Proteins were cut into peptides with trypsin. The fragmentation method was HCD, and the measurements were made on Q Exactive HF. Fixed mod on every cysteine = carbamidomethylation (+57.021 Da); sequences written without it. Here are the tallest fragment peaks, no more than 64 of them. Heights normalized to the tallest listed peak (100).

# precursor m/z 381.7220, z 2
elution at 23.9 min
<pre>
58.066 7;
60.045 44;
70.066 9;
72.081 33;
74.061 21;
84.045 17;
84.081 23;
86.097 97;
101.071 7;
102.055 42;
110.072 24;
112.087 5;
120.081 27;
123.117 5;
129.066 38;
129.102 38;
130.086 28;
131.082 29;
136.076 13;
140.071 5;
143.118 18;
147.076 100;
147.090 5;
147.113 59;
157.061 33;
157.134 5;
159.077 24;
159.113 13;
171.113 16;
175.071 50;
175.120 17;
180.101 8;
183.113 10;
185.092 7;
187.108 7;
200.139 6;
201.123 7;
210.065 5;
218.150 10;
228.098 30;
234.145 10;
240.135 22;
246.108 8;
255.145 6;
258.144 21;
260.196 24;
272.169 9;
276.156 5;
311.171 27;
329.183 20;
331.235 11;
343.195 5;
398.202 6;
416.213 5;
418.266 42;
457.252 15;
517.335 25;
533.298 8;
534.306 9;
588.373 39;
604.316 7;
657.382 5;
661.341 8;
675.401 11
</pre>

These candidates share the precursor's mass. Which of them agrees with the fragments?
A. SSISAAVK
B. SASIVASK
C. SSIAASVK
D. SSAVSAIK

(D)

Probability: 99%
Assigned peaks:
147.113  y1
260.196  y2
331.235  y3
418.266  y4
517.335  y5
588.373  y6
675.401  y7
175.071  b2
246.108  b3
129.102  y1-H2O
130.086  y1-NH3
201.123  y4-NH3 2+
157.061  b2-H2O
228.098  b3-H2O
60.045  a1
147.076  a2
131.082  int SA-CO
143.118  int AV-CO
159.077  int SA
159.113  int VS-CO
171.113  int AV
187.108  int VS
240.135  int SAV-H2O
258.144  int SAV
329.183  int AVSA
72.081  Imm-V
84.081  Imm-K-NH3
86.097  Imm-L/I